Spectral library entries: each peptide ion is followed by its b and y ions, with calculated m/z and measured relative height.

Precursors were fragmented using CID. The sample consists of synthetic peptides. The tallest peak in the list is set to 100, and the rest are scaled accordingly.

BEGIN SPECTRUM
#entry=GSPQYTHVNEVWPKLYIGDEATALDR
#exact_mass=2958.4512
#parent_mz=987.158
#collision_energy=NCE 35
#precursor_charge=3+
# m/z|相対強度|帰属
781.415|100|y14^2
947.443|81|y9
1398.644|63|b12
1223.590|58|y11
1214.119|51|y21^2
1295.651|51|y22^2
874.454|49|y15^2
890.421|47|y8
1060.527|47|y10
923.989|37|y16^2
1336.674|37|y12
1212.564|35|b11
1045.531|33|y18^2
1193.079|33|b21^2
1561.822|28|y14
950.473|26|b16^2
1157.561|26|b20^2
1163.595|26|y20^2
775.394|23|y7
1095.066|21|y19^2
868.941|16|b15^2
870.410|16|b8
1359.680|16|y23^2
1393.177|16|b25^2
1113.496|14|b10
646.352|12|y6
1093.039|12|b19^2
575.315|9|y5
732.888|9|y13^2
1335.664|9|b24^2
474.267|7|y4
771.342|7|b7
1007.015|7|b17^2
1035.526|7|b18^2
1408.206|7|y24^2
403.230|5|y3
533.235|5|b5
748.352|5|b13^2
812.399|5|b14^2
1243.603|5|b22^2
1464.769|5|y13
1623.791|5|b14
557.252|2|b10^2
634.283|2|b6
699.826|2|b12^2
1747.901|2|y15
END SPECTRUM

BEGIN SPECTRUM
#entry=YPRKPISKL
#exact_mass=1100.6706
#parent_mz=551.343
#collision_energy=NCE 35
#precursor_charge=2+
# m/z|相対強度|帰属
485.795|100|b8^2
755.456|13|b6
347.229|4|y3
469.811|4|y8^2
842.488|4|b7
260.197|3|y2
421.748|3|b7^2
545.319|3|b4
417.224|1|b3
685.461|1|y6
841.562|1|y7
END SPECTRUM

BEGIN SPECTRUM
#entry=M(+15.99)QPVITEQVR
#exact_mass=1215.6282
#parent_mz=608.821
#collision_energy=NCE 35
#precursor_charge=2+
# m/z|相対強度|帰属
941.541|100|y8
276.101|27|b2
632.336|19|y5
745.420|14|y6
585.307|10|b5
471.274|9|y8^2
472.222|9|b4
531.289|6|y4
402.246|3|y3
686.354|3|b6
844.489|3|y7
274.187|2|y2
943.455|2|b8
1042.524|2|b9
373.154|1|b3
422.748|1|y7^2
815.397|1|b7
1069.600|1|y9
END SPECTRUM

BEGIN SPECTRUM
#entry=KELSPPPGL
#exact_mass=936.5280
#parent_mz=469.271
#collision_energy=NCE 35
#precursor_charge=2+
# m/z|相対強度|帰属
480.282|100|y5
458.261|74|b4
286.176|21|y3
652.366|19|b6
371.229|17|b3
567.314|16|y6
383.229|14|y4
326.687|10|b6^2
403.724|10|b8^2
555.314|9|b5
375.213|8|b7^2
806.441|8|b8
258.145|2|b2
680.398|2|y7
END SPECTRUM